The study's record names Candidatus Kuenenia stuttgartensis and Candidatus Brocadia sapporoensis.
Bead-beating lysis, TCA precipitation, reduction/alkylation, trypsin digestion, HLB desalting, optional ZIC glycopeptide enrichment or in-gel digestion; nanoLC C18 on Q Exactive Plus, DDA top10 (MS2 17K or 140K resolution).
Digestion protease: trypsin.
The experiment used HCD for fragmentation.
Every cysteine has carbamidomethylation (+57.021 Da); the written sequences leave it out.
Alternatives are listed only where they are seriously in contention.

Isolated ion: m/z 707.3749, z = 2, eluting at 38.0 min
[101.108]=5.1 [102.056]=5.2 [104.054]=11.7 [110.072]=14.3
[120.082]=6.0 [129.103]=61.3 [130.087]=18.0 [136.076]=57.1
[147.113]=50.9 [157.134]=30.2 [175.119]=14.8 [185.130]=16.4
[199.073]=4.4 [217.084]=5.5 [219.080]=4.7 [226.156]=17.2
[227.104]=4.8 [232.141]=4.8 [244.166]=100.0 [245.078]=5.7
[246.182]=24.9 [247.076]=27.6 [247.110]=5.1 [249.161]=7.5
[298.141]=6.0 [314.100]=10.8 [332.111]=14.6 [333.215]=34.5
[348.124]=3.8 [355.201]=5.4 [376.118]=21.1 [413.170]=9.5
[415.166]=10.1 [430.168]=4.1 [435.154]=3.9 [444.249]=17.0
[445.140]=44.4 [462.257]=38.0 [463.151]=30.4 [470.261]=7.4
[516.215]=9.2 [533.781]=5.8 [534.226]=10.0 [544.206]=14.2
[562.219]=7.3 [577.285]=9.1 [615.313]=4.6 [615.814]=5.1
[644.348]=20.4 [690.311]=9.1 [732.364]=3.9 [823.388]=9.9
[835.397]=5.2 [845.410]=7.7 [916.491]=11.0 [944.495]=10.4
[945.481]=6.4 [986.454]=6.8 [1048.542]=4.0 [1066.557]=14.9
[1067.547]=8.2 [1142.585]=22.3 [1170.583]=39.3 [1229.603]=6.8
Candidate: AIYPDREVPEPK [99%]
Modified residues: none; Precursor error: +3.7 ppm; Bonds covered: 6 of 11; Taxon: Kuenenia stuttgartiensis; Precursor neutral mass: 1412.735 Da; Order taken from the database: A1-I2, P4-E7, P9-E10
Matched peaks:
101.108  imm. K
102.056  imm. E
129.103  y1-H2O+
130.087  y1-NH3+
136.076  imm. Y
147.113  y1+
157.134  a2+
185.130  b2+
226.156  y2-H2O+
244.166  y2+
355.201  y3-H2O+
470.261  y4+
533.781  y9++
577.285  b10-NH3++
615.313  y10++
615.814  y10++ M+1
845.410  b7+
916.491  a8+
944.495  b8+
1048.542  y9-H2O+
1066.557  y9+
1142.585  a10+
1170.583  b10+